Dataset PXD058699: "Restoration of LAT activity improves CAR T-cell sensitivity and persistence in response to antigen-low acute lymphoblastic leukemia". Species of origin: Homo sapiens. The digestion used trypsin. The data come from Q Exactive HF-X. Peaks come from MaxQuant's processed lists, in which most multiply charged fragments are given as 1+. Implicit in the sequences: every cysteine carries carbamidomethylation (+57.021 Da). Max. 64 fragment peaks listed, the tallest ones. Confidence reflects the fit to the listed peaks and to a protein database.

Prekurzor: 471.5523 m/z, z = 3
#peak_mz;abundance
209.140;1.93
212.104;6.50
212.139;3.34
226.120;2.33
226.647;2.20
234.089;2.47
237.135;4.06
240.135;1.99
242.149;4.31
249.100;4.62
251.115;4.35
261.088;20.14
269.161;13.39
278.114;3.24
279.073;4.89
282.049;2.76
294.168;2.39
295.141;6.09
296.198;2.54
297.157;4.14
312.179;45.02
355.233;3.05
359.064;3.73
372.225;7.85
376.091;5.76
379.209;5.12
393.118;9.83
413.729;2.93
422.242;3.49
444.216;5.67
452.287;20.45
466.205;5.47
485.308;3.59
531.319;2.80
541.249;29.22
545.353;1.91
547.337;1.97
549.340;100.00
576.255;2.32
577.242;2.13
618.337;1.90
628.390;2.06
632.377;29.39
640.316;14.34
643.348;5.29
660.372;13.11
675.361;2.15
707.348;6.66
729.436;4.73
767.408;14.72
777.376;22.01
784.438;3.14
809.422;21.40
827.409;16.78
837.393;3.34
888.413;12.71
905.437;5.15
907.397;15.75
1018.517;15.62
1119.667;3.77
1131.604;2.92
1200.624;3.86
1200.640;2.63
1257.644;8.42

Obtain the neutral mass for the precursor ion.
Computed: 1411.635 Da. Method: (m/z − 1.00728) × 3.

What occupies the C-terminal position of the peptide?
Arginine [R].

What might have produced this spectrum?
GGS(+79.97)LLQHVGGDHR
Confidence: 0.99

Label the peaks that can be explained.
mz,ion
312.179,y2 +HR
541.249,y5 +GGD
640.316,y6 +V
777.376,y7 +H
905.437,y8 +Q
1018.517,y9 +L
1131.604,y10 +L
282.049,b3 +GGS(+79.97)
294.168,y2-H2O
888.413,y8-NH3
444.216,y8-H2O^2
1200.624,y11-H3PO4
1257.644,y12-H3PO4
297.157,b4-H3PO4
675.361,b7-H3PO4
355.233,internal LLQ
379.209,internal LQH

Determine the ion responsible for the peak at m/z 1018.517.
m/z 1018.517 is due to y9, that is, the last 9 residues (LQHVGGDHR), charge 1+.

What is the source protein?
E3 ubiquitin-protein ligase RNFT2 (RNFT2, Q96EX2), residues 123 to 135.

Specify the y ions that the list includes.
y2, y5, y6, y7, y8, y9 and y10.